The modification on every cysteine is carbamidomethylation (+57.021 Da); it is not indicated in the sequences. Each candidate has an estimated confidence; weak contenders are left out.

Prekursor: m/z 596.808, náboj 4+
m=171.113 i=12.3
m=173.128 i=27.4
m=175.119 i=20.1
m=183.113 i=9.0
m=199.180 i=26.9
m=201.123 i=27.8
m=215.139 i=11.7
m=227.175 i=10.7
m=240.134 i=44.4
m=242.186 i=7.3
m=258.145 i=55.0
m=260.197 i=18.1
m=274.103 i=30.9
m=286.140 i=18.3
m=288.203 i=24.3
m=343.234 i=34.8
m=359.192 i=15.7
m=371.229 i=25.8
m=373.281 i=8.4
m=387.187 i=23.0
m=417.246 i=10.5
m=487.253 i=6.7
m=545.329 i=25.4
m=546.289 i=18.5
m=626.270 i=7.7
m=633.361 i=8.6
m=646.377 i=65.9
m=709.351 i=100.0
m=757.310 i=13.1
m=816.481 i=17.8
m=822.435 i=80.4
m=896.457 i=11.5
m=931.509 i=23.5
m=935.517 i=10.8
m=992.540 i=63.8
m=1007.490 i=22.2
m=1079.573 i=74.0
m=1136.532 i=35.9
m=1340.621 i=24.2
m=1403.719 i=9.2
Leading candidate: IKHEQEGGQEFGIDGITGDIIK [90%]
Modifications: none
Source protein: T-complex protein 1 subunit gamma (PF3D7_1229500, Q8I5C4)
Residues: 470-491
Observed mass: 2383.203 Da
Peak annotations:
- y2, 260.197
- y3, 373.281
- y5, 545.329
- y6, 646.377
- y8, 816.481
- y9, 931.509
- b2, 242.186
- b9, 1007.490
- b10, 1136.532
- b12, 1340.621
- y7-H2O 2+, 371.229
- TGD internal, 274.103
- GID internal, 286.140
- DGIT internal, 387.187

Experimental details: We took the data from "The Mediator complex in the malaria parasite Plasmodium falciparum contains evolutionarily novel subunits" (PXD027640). The sample originates from Plasmodium falciparum 3D7. Sample details: strain: 3D7; genotype: PfMed31 HA-tagged; treatment: bait: PfMed31-HA. Cleavage enzyme: trypsin. Mass spectrometer: Q Exactive.